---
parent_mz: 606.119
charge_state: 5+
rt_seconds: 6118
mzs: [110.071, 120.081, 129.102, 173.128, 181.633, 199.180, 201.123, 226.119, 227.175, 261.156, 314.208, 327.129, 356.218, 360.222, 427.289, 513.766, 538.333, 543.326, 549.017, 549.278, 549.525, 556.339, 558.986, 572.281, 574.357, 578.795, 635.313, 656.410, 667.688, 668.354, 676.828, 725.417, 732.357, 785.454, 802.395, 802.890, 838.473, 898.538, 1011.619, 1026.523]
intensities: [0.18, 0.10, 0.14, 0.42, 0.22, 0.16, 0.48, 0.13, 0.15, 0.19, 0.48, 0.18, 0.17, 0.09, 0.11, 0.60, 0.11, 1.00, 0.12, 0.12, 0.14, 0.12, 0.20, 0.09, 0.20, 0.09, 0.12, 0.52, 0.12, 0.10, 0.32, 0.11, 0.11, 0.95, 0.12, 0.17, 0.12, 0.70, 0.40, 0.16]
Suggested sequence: RKPPTTTEDPNDPQHIIHDFLTIVNK
Probability: 90%
Mods: none | Monoisotopic mass: 3025.5621 Da | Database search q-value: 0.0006 | Protein's organism: Arabidopsis thaliana | Precursor neutral mass: 3025.559 Da | Order not fixed by the main ion series: R1-K2, P3-D9, P10-D12, P13-Q14, I16-L21, T22-I23, N25-K26
Ion assignments:
110.071 imm. H
120.081 imm. F
129.102 y1-18
261.156 y2
314.208 TIV internal
327.129 DPN internal
360.222 y3
427.289 LTIV internal
513.766 b9^2
549.278 y24^5
558.986 y14^3
572.281 b15^3
574.357 y5
667.688 y17^3
676.828 b12^2
725.417 y12^2
1026.523 b9

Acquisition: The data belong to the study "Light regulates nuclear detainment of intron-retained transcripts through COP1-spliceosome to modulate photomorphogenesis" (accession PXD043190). The sample material stems from Arabidopsis thaliana. The peptides come from proteins digested with trypsin. The spectra come from Orbitrap Fusion, and fragmentation was by HCD.